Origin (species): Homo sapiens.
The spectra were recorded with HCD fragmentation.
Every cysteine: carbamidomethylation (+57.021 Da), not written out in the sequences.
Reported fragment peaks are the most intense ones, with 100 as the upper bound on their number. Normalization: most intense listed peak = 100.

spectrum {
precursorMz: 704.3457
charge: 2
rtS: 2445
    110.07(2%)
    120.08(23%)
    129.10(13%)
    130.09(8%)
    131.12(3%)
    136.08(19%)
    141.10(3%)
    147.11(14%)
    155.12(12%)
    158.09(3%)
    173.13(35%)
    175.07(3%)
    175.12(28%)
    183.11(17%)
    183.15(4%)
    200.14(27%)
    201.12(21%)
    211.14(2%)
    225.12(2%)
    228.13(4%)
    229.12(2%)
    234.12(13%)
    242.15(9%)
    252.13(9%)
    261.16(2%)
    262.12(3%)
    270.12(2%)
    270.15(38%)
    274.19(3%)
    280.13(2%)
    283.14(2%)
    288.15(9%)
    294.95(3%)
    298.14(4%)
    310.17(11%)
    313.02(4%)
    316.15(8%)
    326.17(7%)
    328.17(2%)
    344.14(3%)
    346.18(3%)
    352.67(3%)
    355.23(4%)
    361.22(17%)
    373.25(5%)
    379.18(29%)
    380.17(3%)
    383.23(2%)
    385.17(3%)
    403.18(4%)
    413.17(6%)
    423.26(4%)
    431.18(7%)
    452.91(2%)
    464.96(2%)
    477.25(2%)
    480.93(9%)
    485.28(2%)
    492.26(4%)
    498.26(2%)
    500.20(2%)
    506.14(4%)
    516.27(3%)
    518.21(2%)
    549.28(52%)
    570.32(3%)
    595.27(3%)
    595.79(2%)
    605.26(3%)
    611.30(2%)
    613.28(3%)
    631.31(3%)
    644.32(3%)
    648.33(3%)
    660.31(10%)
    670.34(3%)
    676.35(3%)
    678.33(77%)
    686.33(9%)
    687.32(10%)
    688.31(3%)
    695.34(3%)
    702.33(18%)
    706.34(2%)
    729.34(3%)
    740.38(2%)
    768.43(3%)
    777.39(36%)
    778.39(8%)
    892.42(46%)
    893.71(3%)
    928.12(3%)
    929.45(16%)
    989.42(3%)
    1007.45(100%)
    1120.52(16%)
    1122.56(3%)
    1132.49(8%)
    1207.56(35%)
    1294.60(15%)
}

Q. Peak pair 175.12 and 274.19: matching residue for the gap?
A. The gap equals 99.07 and corresponds to valine (V), which has a residue mass of 99.07.

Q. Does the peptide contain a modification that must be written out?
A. No, nothing to report.

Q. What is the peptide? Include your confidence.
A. LSSLDDVEGMSVR (high, 99%)

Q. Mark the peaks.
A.
- 175.12: y1
- 274.19: y2
- 361.22: y3
- 492.26: y4
- 549.28: y5
- 678.33: y6
- 777.39: y7
- 892.42: y8
- 1007.45: y9
- 1120.52: y10
- 1207.56: y11
- 1294.60: y12
- 201.12: b2
- 288.15: b3
- 516.27: b5
- 158.09: y1-NH3
- 660.31: y6-H2O
- 595.27: y11-H2O 2+
- 183.11: b2-H2O
- 270.15: b3-H2O
- 383.23: b4-H2O
- 498.26: b5-H2O
- 613.28: b6-H2O
- 173.13: a2
- 695.34: precursor-H2O 2+
- 175.07: internal SS
- 229.12: internal LD
- 298.14: internal SLD-H2O
- 316.15: internal SLD
- 344.14: internal LDD
- 403.18: internal SSLD
- 431.18: internal SLDD